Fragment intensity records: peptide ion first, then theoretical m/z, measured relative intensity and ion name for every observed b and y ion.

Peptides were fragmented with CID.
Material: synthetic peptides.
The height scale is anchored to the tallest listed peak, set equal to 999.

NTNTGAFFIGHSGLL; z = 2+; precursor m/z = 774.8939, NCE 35
{216.098, 4} [b2];
{245.186, 16} [y2];
{302.207, 7} [y3];
{330.141, 14} [b3];
{389.239, 52} [y4];
{422.240, 3} [y8^2];
{431.188, 85} [b4];
{488.210, 26} [b5];
{526.298, 146} [y5];
{531.293, 19} [y10^2];
{559.247, 79} [b6];
{580.778, 25} [b11^2];
{583.320, 822} [y6];
{610.327, 49} [y12^2];
{624.294, 29} [b12^2];
{652.805, 210} [b13^2];
{667.349, 143} [y13^2];
{696.404, 461} [y7];
{706.315, 103} [b7];
{709.347, 999} [b14^2];
{717.872, 113} [y14^2];
{843.472, 596} [y8];
{853.384, 68} [b8];
{966.468, 195} [b9];
{990.541, 523} [y9];
{1023.489, 41} [b10];
{1061.578, 157} [y10];
{1118.599, 401} [y11];
{1160.548, 116} [b11];
{1219.647, 192} [y12];
{1247.580, 40} [b12];
{1304.602, 86} [b13];
{1333.690, 139} [y13];
{1417.686, 28} [b14];
{1434.738, 3} [y14]

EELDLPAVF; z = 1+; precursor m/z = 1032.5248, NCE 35
{336.192, 2} [y3];
{372.177, 11} [b3];
{433.245, 521} [y4];
{487.203, 19} [b4];
{546.329, 35} [y5];
{600.288, 106} [b5];
{661.356, 22} [y6];
{697.340, 13} [b6];
{768.377, 88} [b7];
{774.440, 16} [y7];
{867.446, 999} [b8]

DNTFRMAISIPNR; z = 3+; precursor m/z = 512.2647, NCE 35
{175.119, 60} [y1];
{193.611, 17} [y3^2];
{230.077, 22} [b2];
{250.153, 15} [y4^2];
{289.162, 12} [y2];
{293.669, 21} [y5^2];
{317.651, 24} [b5^2];
{331.125, 37} [b3];
{350.211, 69} [y6^2];
{383.171, 93} [b6^2];
{386.215, 999} [y3];
{418.690, 218} [b7^2];
{451.250, 77} [y8^2];
{475.232, 220} [b8^2];
{478.193, 65} [b4];
{518.748, 35} [b9^2];
{529.300, 65} [y9^2];
{575.290, 554} [b10^2];
{586.331, 343} [y5];
{602.835, 156} [y10^2];
{623.816, 44} [b11^2];
{634.294, 74} [b5];
{653.358, 310} [y11^2];
{680.838, 77} [b12^2];
{699.415, 47} [y6];
{710.380, 69} [y12^2];
{765.335, 40} [b6];
{770.452, 21} [y7];
{836.372, 66} [b7];
{901.492, 7} [y8];
{949.456, 19} [b8];
{1036.488, 29} [b9];
{1149.572, 4} [b10]

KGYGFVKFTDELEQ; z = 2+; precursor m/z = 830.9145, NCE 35
{276.119, 30} [y2];
{349.187, 14} [b3];
{389.203, 31} [y3];
{406.208, 14} [b4];
{464.258, 2} [b8^2];
{505.245, 10} [y8^2];
{518.246, 33} [y4];
{553.277, 99} [b5];
{572.295, 22} [b10^2];
{633.273, 28} [y5];
{636.817, 54} [b11^2];
{652.345, 368} [b6];
{693.359, 141} [b12^2];
{734.320, 114} [y6];
{738.356, 14} [y12^2];
{757.880, 999} [b13^2];
{766.867, 107} [y13^2];
{780.440, 239} [b7];
{881.389, 71} [y7];
{927.509, 116} [b8];
{1009.484, 150} [y8];
{1028.556, 113} [b9];
{1108.552, 73} [y9];
{1143.583, 195} [b10];
{1255.620, 34} [y10];
{1272.626, 137} [b11];
{1312.642, 29} [y11];
{1385.710, 292} [b12];
{1475.705, 23} [y12];
{1514.753, 144} [b13];
{1532.727, 83} [y13]

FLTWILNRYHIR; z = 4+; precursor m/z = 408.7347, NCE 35
{142.425, 1} [y3^3];
{175.119, 15} [y1];
{213.135, 9} [y3^2];
{261.160, 106} [b2];
{286.828, 8} [y6^3];
{288.203, 66} [y2];
{324.523, 76} [y7^3];
{362.207, 40} [b3];
{362.217, 40} [y8^3];
{424.244, 34} [y9^3];
{425.262, 14} [y3];
{429.738, 142} [y6^2];
{448.912, 7} [b10^3];
{457.926, 999} [y10^3];
{486.280, 394} [y7^2];
{486.607, 394} [b11^3];
{495.621, 153} [y11^3];
{522.803, 7} [b8^2];
{542.822, 173} [y8^2];
{548.287, 17} [b4];
{588.325, 7} [y4];
{604.335, 9} [b9^2];
{635.862, 56} [y9^2];
{661.371, 14} [b5];
{672.864, 1} [b10^2];
{686.386, 9} [y10^2];
{744.426, 1} [y5]

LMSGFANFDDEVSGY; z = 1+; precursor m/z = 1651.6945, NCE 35
{536.254, 15} [b5];
{554.246, 10} [y5];
{607.291, 106} [b6];
{669.273, 11} [y6];
{721.334, 83} [b7];
{784.300, 18} [y7];
{868.402, 171} [b8];
{931.368, 118} [y8];
{983.429, 336} [b9];
{1045.411, 248} [y9];
{1098.456, 304} [b10];
{1116.448, 145} [y10];
{1227.499, 371} [b11];
{1263.516, 100} [y11];
{1320.538, 183} [y12];
{1326.567, 999} [b12];
{1407.570, 409} [y13];
{1413.599, 406} [b13];
{1470.621, 324} [b14];
{1538.610, 34} [y14]

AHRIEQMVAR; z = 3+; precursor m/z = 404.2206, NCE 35
{123.582, 1} [y2^2];
{173.116, 19} [y3^2];
{175.119, 103} [y1];
{183.106, 23} [b3^2];
{209.103, 421} [b2];
{238.636, 31} [y4^2];
{246.156, 203} [y2];
{302.665, 24} [y5^2];
{304.169, 247} [b5^2];
{345.224, 439} [y3];
{365.204, 92} [b3];
{367.187, 32} [y6^2];
{368.198, 725} [b6^2];
{433.719, 271} [b7^2];
{476.265, 441} [y4];
{478.288, 457} [b4];
{483.253, 229} [b8^2];
{501.779, 999} [y8^2];
{518.771, 41} [b9^2];
{570.309, 157} [y9^2];
{604.324, 199} [y5];
{607.331, 103} [b5];
{733.366, 29} [y6];
{735.390, 73} [b6];
{846.450, 17} [y7];
{866.430, 17} [b7]

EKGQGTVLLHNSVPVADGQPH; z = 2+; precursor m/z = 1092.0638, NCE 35
{315.166, 1} [b3];
{381.188, 10} [y3];
{438.210, 241} [y4];
{443.225, 8} [b4];
{500.246, 5} [b5];
{532.298, 1} [b10^2];
{553.237, 68} [y5];
{589.320, 3} [b11^2];
{601.294, 7} [b6];
{624.274, 137} [y6];
{629.302, 6} [y12^2];
{682.370, 22} [b13^2];
{700.362, 12} [b7];
{723.342, 16} [y7];
{742.386, 5} [y14^2];
{780.431, 6} [b15^2];
{813.446, 38} [b8];
{820.395, 999} [y8];
{842.444, 5} [y16^2];
{870.955, 31} [y17^2];
{873.463, 33} [b17^2];
{901.973, 24} [b18^2];
{919.463, 76} [y9];
{926.531, 126} [b9];
{934.984, 32} [y18^2];
{963.495, 280} [y19^2];
{966.003, 193} [b19^2];
{1006.495, 184} [y10];
{1014.529, 148} [b20^2];
{1027.542, 115} [y20^2];
{1063.589, 99} [b10];
{1120.538, 179} [y11];
{1177.632, 65} [b11];
{1257.597, 286} [y12];
{1264.664, 47} [b12];
{1363.733, 539} [b13];
{1370.681, 157} [y13];
{1460.786, 10} [b14];
{1483.765, 160} [y14];
{1559.854, 86} [b15];
{1582.834, 30} [y15];
{1630.891, 46} [b16];
{1683.881, 11} [y16];
{1740.903, 22} [y17];
{1745.918, 228} [b17];
{1802.940, 22} [b18];
{1868.961, 5} [y18];
{1925.983, 1} [y19];
{1930.998, 145} [b19]

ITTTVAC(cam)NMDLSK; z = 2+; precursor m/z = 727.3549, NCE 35
{215.139, 7} [b2];
{234.145, 24} [y2];
{316.187, 6} [b3];
{347.229, 31} [y3];
{354.173, 3} [y6^2];
{417.234, 15} [b4];
{434.189, 2} [y7^2];
{462.256, 133} [y4];
{469.707, 5} [y8^2];
{516.303, 123} [b5];
{519.241, 17} [y9^2];
{569.765, 73} [y10^2];
{587.340, 33} [b6];
{593.296, 35} [y5];
{620.289, 192} [y11^2];
{670.813, 60} [y12^2];
{707.339, 93} [y6];
{747.371, 16} [b7];
{861.413, 7} [b8];
{867.370, 284} [y7];
{938.407, 999} [y8];
{992.454, 35} [b9];
{1037.475, 145} [y9];
{1107.481, 39} [b10];
{1138.523, 78} [y10];
{1220.565, 48} [b11];
{1239.571, 105} [y11];
{1307.597, 30} [b12];
{1340.618, 8} [y12]